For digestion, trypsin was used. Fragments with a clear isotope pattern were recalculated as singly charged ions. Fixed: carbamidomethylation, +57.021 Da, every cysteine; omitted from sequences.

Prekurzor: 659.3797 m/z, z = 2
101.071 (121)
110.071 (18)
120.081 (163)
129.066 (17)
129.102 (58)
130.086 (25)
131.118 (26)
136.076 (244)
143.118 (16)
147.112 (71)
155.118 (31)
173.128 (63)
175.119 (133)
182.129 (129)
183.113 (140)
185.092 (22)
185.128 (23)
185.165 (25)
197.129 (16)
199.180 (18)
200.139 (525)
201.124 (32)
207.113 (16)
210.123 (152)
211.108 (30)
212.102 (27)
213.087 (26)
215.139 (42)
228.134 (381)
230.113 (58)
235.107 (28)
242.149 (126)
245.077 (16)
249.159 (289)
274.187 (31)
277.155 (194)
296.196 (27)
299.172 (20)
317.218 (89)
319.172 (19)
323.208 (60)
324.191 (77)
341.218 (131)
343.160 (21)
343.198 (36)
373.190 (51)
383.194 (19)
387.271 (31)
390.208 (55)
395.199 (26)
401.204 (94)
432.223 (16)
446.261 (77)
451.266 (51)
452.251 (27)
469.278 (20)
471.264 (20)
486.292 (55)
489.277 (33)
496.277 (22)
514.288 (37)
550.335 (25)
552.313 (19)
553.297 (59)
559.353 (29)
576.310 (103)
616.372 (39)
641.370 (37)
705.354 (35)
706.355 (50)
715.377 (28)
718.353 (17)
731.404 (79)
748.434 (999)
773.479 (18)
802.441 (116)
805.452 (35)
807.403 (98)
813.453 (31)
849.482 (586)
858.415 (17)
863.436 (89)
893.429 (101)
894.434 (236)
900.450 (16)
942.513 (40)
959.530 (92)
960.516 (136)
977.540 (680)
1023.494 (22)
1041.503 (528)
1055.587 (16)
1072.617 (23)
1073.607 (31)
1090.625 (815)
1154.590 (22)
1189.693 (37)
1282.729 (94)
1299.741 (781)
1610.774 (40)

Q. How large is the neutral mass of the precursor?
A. That works out to 1316.745 Da: (m/z − 1.00728) × 2.

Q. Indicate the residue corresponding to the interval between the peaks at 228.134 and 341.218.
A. Difference 113.084, in line with leucine or isoleucine (L/I) (residue mass 113.084).

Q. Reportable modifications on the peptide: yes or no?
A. No modification to report.

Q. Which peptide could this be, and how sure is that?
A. QVIQTPTYIVR [0.99]

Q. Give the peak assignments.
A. y_1 175.119; y_2 274.187; y_3 387.271; y_4 550.335; y_6 748.434; y_7 849.482; y_8 977.540; y_8(2+) 489.277; y_9 1090.625; y_10 1189.693; b_2 228.134; b_3 341.218; b_4 469.278; y_6-NH3 731.404; y_8-H2O 959.530; y_8-NH3 960.516; y_9-H2O 1072.617; y_9-NH3 1073.607; b_2-H2O 210.123; b_2-NH3 211.108; b_3-H2O 323.208; b_3-NH3 324.191; b_4-H2O 451.266; b_4-NH3 452.251; b_5-H2O 552.313; b_5-NH3 553.297; a_1 101.071; a_2 200.139; int. QT-H2O 212.102; int. QT 230.113; int. IQ 242.149; int. YI-CO 249.159; int. YI 277.155; int. IQT 343.198; imm(Y) 136.076